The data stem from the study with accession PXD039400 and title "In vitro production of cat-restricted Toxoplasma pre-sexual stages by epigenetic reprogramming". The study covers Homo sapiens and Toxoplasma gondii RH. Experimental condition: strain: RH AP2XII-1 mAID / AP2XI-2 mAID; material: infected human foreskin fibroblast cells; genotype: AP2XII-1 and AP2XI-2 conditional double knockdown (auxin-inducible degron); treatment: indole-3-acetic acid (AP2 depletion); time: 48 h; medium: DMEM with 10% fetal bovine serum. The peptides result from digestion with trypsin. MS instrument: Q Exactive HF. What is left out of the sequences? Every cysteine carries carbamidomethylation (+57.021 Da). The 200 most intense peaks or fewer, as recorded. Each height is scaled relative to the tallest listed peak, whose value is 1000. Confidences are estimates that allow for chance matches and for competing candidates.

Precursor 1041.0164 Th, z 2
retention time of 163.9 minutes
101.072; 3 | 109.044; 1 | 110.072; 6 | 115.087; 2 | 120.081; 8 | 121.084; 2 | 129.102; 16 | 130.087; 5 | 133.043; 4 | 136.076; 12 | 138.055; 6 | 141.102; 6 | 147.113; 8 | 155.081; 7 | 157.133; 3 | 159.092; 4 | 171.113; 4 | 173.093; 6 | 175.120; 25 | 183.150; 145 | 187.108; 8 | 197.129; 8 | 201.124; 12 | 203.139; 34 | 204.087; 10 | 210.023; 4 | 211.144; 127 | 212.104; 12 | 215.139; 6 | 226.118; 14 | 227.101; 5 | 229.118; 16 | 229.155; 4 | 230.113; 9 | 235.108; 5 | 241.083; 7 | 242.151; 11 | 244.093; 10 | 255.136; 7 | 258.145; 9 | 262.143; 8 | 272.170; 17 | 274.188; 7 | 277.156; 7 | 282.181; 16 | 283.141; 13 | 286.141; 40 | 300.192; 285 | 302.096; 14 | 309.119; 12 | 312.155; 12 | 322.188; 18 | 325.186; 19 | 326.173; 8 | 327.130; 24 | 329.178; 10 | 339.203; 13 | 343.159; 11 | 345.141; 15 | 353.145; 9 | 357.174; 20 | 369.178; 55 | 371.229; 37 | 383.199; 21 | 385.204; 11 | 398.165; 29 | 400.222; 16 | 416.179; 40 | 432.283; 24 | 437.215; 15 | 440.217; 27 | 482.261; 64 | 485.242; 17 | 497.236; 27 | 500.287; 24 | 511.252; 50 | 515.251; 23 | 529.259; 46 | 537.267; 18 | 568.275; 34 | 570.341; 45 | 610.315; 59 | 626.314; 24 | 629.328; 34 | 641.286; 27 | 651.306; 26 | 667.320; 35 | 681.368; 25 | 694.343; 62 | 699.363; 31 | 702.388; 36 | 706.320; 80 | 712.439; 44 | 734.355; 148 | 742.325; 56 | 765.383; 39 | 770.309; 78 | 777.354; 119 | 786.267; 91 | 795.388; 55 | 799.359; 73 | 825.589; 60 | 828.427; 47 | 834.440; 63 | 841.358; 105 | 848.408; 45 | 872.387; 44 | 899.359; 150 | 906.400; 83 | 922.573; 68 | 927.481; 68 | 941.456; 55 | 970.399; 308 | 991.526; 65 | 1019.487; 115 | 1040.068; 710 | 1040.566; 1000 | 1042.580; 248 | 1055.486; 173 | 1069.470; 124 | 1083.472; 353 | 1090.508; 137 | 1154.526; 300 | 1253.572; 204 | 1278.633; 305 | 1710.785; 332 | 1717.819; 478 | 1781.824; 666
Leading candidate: LDGATAVALEAHEM(ox)GDLAPLA
Match confidence: high, 99%
Also possible: none close
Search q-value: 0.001
Taxon: Toxoplasma gondii
Measured neutral mass: 2080.018 Da
Order taken from the database: L1-D2, T5-A6, V7-A8, L9-E13, M14-D16, L20-A21
Fragment assignments:
* 110.072 = imm H
* 201.124 = a2
* 203.139 = y2
* 212.104 = GAT-H2O internal
* 229.118 = b2
* 230.113 = GAT internal
* 242.151 = AVA internal
* 244.093 = DGA internal
* 258.145 = a3
* 282.181 = y3-H2O
* 286.141 = b3
* 300.192 = y3
* 329.178 = a4
* 345.141 = DGAT internal
* 357.174 = b4
* 371.229 = y4
* 385.204 = ALEA internal
* 440.217 = b5-H2O
* 511.252 = b6-H2O
* 529.259 = b6
* 610.315 = b7-H2O
* 681.368 = b8-H2O
* 699.363 = b8
* 799.359 = b16²⁺
* 1278.633 = b13
* 1710.785 = b17
* 1781.824 = b18